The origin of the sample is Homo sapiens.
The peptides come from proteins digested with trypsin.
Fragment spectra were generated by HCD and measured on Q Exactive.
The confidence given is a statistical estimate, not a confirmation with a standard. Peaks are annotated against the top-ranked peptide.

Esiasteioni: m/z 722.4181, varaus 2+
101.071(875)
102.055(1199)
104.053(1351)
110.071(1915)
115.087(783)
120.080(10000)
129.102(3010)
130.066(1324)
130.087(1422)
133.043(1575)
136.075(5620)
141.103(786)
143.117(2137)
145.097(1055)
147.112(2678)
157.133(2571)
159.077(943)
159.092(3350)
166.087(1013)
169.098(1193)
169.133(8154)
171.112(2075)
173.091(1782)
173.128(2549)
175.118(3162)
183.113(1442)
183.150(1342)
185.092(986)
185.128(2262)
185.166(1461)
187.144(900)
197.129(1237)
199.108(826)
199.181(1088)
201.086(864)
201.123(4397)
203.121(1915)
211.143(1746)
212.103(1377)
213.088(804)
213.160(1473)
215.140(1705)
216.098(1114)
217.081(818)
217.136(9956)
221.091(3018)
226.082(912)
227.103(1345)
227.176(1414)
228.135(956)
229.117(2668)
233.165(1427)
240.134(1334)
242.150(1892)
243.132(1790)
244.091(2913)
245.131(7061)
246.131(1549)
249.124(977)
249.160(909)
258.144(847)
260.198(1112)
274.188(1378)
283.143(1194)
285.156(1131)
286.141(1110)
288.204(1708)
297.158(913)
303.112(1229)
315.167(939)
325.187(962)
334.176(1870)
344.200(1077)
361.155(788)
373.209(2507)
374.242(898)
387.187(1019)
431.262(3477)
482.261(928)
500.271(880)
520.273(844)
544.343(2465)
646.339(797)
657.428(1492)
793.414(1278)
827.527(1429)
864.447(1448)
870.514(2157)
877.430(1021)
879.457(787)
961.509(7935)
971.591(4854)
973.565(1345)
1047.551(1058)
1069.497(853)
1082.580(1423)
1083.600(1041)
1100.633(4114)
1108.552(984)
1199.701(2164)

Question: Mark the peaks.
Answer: 102.055 E immonium, 104.053 M immonium, 129.102 y1-H2O, 130.087 y1-NH3, 147.112 y1, 217.136 a2, 240.134 internal-SGL-H2O, 245.131 b2, 258.144 internal-SGL, 260.198 y2, 285.156 internal-LGN, 286.141 internal-VEG, 315.167 internal-GSGL, 344.200 b3, 374.242 y3, 431.262 y4, 544.343 y5, 657.428 y6, 827.527 y8, 971.591 y10, 1083.600 y11-NH3, 1100.633 y11, 1199.701 y12

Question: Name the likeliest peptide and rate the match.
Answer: LMVEGSGLLLGNLK (secure, 99%)